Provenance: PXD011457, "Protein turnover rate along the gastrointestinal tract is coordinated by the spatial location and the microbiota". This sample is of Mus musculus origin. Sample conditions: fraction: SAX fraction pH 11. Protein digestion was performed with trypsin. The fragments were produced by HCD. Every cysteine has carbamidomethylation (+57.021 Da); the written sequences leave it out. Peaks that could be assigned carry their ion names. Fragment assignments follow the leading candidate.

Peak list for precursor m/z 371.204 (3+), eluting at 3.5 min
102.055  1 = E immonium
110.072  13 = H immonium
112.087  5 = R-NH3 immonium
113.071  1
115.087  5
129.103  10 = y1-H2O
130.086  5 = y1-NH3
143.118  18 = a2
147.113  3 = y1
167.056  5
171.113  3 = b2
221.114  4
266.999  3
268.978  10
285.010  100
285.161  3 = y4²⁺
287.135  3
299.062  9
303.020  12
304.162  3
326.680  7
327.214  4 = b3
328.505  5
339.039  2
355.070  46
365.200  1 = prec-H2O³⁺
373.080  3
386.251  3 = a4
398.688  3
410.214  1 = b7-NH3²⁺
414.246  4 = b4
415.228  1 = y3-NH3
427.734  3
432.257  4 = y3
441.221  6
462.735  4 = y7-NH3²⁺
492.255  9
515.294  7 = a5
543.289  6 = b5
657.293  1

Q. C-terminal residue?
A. K (lysine).

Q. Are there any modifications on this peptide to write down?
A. No, there is none to report.

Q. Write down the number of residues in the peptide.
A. Its length is 9 residues.

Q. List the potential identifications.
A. GLRSEHREK (99%)